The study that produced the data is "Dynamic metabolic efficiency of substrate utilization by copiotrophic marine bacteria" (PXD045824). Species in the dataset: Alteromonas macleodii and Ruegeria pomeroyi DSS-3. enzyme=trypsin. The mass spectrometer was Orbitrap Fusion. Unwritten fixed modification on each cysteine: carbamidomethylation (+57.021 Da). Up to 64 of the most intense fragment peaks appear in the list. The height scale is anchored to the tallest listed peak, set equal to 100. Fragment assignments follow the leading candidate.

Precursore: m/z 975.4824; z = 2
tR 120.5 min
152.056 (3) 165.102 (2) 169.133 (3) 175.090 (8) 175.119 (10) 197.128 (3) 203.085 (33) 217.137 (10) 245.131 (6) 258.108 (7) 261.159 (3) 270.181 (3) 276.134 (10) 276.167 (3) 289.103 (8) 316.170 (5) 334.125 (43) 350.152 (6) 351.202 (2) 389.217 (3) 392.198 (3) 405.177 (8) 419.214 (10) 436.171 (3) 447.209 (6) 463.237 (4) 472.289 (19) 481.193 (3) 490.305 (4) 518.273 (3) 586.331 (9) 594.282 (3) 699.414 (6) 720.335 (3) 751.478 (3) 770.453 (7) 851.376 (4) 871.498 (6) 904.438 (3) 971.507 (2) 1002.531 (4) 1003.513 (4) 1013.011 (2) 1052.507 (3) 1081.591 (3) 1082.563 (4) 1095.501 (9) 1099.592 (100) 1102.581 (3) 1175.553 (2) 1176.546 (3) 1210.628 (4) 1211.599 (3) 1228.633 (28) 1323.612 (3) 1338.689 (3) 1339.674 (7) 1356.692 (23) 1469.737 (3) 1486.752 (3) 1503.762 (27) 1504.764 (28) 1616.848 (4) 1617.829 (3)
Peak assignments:
* 175.12 = y1 +R
* 276.17 = y2 +T
* 472.29 = y4 +PV
* 586.33 = y5 +N
* 699.41 = y6 +L
* 770.45 = y7 +A
* 871.50 = y8 +T
* 1002.53 = y9 +M
* 1099.59 = y10 +P
* 1228.63 = y11 +E
* 1356.69 = y12 +Q
* 1503.76 = y13 +F
* 1616.85 = y14 +I
* 203.09 = b2 +MA
* 334.13 = b3 +M
* 447.21 = b4 +I
* 594.28 = b5 +F
* 851.38 = b7 +QE
* 1081.59 = y10-H2O
* 1082.56 = y10-NH3
* 1210.63 = y11-H2O
* 1211.60 = y11-NH3
* 1338.69 = y12-H2O
* 1339.67 = y12-NH3
* 175.09 = a2
* 419.21 = a4
* 169.13 = int(PV-CO)
* 197.13 = int(PV)
* 217.14 = int(MI-CO)
* 245.13 = int(MI)
* 258.11 = int(QE)
* 261.16 = int(IF)
* 276.13 = int(FQ)
* 316.17 = int(AMI)
* 389.22 = int(IFQ)
* 392.20 = int(MIF)
* 405.18 = int(FQE)
* 463.24 = int(AMIF)
* 1504.76 = y13 13C
ID: MAMIFQEPMTALNPVTR (very strong)
Molecular formula: C85H140N22O24S3
Precursor error: -3.6 ppm
Bonds covered: 14 of 16
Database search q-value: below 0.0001
Protein: Oligopeptide ABC transporter, ATP-binding protein (SPO1213, Q5LU45)
Residues: 104-120
Organism: Ruegeria pomeroyi
Measured neutral mass: 1948.950 Da